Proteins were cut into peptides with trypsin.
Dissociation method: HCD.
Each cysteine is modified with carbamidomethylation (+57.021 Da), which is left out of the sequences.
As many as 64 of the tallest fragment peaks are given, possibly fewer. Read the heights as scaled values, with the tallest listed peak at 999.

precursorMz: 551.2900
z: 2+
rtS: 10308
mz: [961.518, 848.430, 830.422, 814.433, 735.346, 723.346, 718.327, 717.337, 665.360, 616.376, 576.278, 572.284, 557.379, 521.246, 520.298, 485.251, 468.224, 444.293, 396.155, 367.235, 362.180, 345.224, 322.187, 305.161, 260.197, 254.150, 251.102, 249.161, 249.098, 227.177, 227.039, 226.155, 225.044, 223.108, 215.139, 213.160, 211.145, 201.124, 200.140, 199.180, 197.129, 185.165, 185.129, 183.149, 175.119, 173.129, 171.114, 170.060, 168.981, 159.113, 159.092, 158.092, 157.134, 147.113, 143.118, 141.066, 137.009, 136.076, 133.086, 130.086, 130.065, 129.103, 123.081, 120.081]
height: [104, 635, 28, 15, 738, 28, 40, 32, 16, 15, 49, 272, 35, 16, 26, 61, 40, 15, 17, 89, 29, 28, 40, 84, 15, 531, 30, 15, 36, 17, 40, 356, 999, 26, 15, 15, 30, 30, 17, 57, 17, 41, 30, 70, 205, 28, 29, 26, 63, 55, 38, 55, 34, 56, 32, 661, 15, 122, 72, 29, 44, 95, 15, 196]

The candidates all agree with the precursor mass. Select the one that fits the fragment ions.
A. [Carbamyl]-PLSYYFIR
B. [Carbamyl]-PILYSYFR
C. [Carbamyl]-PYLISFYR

Answer: B
The counts of b and y ions that match are 5 for A, 10 for B and 5 for C.

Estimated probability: 0.99
Marked peaks: y5 at 735.346; b1 at 141.066; y6 at 848.430; b2 at 254.150; a2 at 226.155; y4 at 572.284; y1 at 175.119; immonium F at 120.081; immonium Y at 136.076; y7 at 961.518; b3 at 367.235; y2-NH3 at 305.161; y3 at 485.251; int IL-CO at 199.180; y1-NH3 at 158.092; y5-NH3 at 718.327; y2 at 322.187; y3-NH3 at 468.224; y5-H2O at 717.337; int YS at 251.102; y6-H2O at 830.422; int YS-CO at 223.108; int IL at 227.177